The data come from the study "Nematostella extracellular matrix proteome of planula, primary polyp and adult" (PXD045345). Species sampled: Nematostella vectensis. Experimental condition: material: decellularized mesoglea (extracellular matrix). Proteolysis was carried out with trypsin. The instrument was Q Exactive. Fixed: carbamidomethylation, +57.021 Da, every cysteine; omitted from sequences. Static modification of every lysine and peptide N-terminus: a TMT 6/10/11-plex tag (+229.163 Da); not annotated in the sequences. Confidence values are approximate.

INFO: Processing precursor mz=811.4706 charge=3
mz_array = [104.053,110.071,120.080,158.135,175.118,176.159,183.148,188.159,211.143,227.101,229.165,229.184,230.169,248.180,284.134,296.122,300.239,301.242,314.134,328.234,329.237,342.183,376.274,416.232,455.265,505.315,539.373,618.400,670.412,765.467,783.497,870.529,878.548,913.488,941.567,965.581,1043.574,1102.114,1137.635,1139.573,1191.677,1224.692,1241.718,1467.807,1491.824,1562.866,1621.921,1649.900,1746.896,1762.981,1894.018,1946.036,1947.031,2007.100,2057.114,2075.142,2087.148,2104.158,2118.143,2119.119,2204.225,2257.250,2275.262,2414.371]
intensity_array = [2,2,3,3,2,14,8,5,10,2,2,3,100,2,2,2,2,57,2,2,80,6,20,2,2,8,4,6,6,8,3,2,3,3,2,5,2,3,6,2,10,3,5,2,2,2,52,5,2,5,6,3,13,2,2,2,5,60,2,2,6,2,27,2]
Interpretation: VPIMLSASGRPESIFLEK (confidence 99%)
Molecular formula: C105[13C]8H188N24[15N]2O30S
Calculated monoisotopic mass: 2431.3914 Da
Error: -0.6 ppm
Share of listed intensity explained: 72%
Precursor neutral mass: 2431.390 Da
Identified fragments:
104.053  immonium M
120.080  immonium F
183.148  PI-CO internal
211.143  PI internal
227.101  PE internal
230.169  cleaved tag
296.122  PES-H2O internal
301.242  a1
314.134  PES internal
329.237  b1
342.183  PIM internal
376.274  y1
455.265  PIML internal
505.315  y2
539.373  b3
618.400  y3
670.412  b4
765.467  y4
783.497  b5
870.529  b6
878.548  y5
941.567  b7
965.581  y6
1043.574  y17-H2O(2+)
1191.677  y8
1224.692  b10-NH3
1241.718  b10
1467.807  b12
1491.824  y11
1562.866  y12
1649.900  y13
1762.981  y14
1894.018  y15
2007.100  y16
2057.114  b17
2104.158  y17